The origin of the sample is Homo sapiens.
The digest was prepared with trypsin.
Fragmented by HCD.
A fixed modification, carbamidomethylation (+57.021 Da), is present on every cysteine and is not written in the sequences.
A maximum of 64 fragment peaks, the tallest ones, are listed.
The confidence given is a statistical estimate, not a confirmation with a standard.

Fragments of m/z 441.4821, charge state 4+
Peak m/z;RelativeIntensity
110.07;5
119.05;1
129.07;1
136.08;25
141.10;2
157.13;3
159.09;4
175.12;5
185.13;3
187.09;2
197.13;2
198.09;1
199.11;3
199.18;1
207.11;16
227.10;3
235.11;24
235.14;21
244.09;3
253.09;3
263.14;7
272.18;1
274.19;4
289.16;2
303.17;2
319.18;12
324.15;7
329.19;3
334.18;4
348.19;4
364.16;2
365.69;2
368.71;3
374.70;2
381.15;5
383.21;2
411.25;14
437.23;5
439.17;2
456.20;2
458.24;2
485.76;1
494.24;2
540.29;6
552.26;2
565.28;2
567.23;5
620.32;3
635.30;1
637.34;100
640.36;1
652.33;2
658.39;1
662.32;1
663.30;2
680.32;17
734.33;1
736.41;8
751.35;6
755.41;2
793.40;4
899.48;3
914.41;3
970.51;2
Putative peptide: LWHN[Deamidated]QIAYVPEHVR (confidence 0.85); or LWHNQ[Deamidated]IAYVPEHVR (confidence 0.15)
PTMs: deamidation on N4
Precursor mass error: +2.4 ppm
Explained intensity: 87%
Backbone bonds with an ion: 11 of 13
Species: Homo sapiens
Measured neutral mass: 1761.899 Da
Order taken from the database: L1-H3
What each peak is for the leading candidate:
175.12  y1
274.19  y2
411.25  y3
540.29  y4
637.34  y5
319.18  y5^2+
736.41  y6
368.71  y6^2+
899.48  y7
970.51  y8
485.76  y8^2+
437.23  b3
552.26  b4
680.32  b5
793.40  b6
620.32  y5-NH3
272.18  a2
157.13  IA-CO internal
185.13  IA internal
197.13  VP internal
199.11  PE-CO internal
207.11  AY-CO internal
227.10  PE internal
235.11  AY internal
235.14  YV-CO internal
244.09  N[Deamidated]Q internal
253.09  HN[Deamidated] internal
263.14  YV internal
324.15  WH internal
334.18  AYV internal
348.19  IAY internal
364.16  PEH internal
381.15  HN[Deamidated]Q internal
439.17  WHN[Deamidated] internal
494.24  HN[Deamidated]QI internal
567.23  WHN[Deamidated]Q internal
110.07  immonium H
136.08  immonium Y
159.09  immonium W